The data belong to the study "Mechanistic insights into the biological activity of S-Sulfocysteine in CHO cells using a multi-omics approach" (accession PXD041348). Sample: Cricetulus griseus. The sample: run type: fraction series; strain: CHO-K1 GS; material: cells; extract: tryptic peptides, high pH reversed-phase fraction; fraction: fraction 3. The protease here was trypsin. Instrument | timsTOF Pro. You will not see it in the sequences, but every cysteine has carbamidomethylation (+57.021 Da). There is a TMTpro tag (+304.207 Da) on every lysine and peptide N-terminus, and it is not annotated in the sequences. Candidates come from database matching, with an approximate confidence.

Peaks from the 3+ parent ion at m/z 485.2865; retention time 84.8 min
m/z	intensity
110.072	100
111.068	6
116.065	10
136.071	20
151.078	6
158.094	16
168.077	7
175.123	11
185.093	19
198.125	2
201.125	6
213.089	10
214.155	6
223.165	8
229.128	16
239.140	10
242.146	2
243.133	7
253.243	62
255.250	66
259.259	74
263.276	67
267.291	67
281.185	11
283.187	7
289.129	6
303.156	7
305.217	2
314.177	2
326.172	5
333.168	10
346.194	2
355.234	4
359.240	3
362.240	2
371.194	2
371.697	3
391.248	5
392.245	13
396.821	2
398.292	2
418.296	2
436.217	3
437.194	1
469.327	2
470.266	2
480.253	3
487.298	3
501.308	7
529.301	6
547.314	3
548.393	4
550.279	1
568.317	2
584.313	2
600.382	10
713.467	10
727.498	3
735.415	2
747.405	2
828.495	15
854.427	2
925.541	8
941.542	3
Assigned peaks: immonium H (110.07); y2-NH3 (229.13); y1-NH3 (158.09); y7 (828.50); b1 (392.25); y6 (713.47); y5 (600.38); y8 (925.54); a2 (501.31); b2 (529.30); PDL internal (326.17); LLQ internal (355.23); y4 (487.30); y3 (359.24); b4^2 (371.19); y4-NH3 (470.27)
Rank 1: SHPDLLQLAR
Match confidence: 0.99
Precursor mass error: +0.2 ppm | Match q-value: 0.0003 | Precursor neutral mass: 1452.838 Da